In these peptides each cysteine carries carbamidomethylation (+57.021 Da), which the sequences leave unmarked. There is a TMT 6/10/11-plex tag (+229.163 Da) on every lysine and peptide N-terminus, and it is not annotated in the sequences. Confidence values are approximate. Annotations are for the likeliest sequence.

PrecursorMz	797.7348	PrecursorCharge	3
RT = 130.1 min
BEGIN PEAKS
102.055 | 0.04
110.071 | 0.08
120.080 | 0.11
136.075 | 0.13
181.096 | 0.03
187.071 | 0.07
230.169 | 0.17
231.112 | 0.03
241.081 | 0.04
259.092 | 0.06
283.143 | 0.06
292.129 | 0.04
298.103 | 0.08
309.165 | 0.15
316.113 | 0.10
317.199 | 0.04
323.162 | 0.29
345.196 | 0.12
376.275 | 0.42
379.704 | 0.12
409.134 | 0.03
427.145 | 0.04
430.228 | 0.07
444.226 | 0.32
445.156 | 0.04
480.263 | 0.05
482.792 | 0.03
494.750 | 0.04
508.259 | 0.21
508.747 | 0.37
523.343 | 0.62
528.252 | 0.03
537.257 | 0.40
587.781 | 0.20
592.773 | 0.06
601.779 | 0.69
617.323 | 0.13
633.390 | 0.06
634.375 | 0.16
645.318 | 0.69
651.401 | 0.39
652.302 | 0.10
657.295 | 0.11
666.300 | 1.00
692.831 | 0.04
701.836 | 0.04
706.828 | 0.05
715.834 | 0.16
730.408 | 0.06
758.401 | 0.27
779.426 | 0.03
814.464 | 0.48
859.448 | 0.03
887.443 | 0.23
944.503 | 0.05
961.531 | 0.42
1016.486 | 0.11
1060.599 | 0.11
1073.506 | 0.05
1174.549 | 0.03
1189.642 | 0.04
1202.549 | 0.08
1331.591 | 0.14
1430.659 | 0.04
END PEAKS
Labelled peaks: y1 (376.275), y2 (523.343), y3 (651.401), y4 (814.464), y5 (961.531), y6 (1060.599), y7 (1189.642), b1 (345.196), b2 (508.259), b3 (645.318), b3 2+ (323.162), b4 (758.401), b4 2+ (379.704), b5 (887.443), b5 2+ (444.226), b6 (1016.486), b6 2+ (508.747), b7 (1073.506), b7 2+ (537.257), b8 (1202.549), b8 2+ (601.779), b9 (1331.591), b9 2+ (666.300), b10 (1430.659), b10 2+ (715.834), y3-H2O (633.390), y3-NH3 (634.375), y5-NH3 (944.503), b7-H2O 2+ (528.252), b8-H2O 2+ (592.773), b9-H2O 2+ (657.295), b10-H2O 2+ (706.828), a1 (317.199), a2 (480.263), a3 (617.323), a4 (730.408), a5 (859.448), a8 (1174.549), internal-EG (187.071), internal-EE-H2O (241.081), internal-EE (259.092), internal-YQ (292.129), internal-EEG-H2O (298.103), internal-EEG (316.113), internal-EEGE (445.156), E immonium (102.055), H immonium (110.071), F immonium (120.080), Y immonium (136.075), tag ion (230.169)
Putative IDs:
#1 DYHIEEGEEVFYQFK: high
Molecular formula: C106[13C]8H161N21[15N]2O33 | Explained intensity: 92% | Bonds covered: 14 of 14 | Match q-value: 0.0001 | From protein: 3-hydroxyanthranilate 3,4-dioxygenase (HAAO, A0ABI7XLV2) | Observed mass: 2390.183 Da | Order not fixed by the main ion series: none

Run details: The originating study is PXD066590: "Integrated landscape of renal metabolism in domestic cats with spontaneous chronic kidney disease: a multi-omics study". The sample was obtained from Felis catus. Sample conditions: material: kidney cortex. Peptides were generated by digestion with trypsin. Note that the instrument was Orbitrap Fusion Lumos.